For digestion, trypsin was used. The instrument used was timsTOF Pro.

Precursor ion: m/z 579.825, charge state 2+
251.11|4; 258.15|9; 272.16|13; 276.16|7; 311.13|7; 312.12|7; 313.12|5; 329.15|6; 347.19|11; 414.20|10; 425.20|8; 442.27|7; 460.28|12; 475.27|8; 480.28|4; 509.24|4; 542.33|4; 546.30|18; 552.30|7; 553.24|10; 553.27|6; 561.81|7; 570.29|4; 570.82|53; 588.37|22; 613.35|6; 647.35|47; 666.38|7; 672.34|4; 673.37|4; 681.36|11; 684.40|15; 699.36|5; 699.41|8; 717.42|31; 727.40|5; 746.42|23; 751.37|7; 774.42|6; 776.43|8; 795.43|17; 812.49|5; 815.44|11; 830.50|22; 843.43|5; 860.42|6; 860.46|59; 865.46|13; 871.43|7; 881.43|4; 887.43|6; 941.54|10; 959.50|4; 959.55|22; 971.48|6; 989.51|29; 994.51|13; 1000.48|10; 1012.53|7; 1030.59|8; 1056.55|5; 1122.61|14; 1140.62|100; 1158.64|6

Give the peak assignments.
precursor-H2O 2+ (570.82); y6 (717.42); y7 (830.50); y5 (588.37); y8 (959.55); b7-NH3 (795.43); b9-H2O (994.51); y4 (460.28); b6-H2O (681.36); y3 (347.19); y8-H2O (941.54); y2-H2O (258.15); y6-H2O (699.41); b4-NH3 (425.20); y9 (1030.59); b9 (1012.53); b3-NH3 (312.12); y4-H2O (442.27); y2 (276.16); b3-H2O (311.13); b3 (329.15); b5-H2O (553.27); precursor (1158.64); b6 (699.36); y7-H2O (812.49); y8 2+ (480.28)

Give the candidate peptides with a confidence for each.
QAELEKLAEK [99%]

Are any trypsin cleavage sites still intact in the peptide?
It contains 1, located after K6.

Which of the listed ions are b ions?
b3, b6 and b9.

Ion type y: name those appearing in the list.
y2, y3, y4, y5, y6, y7, y8 and y9.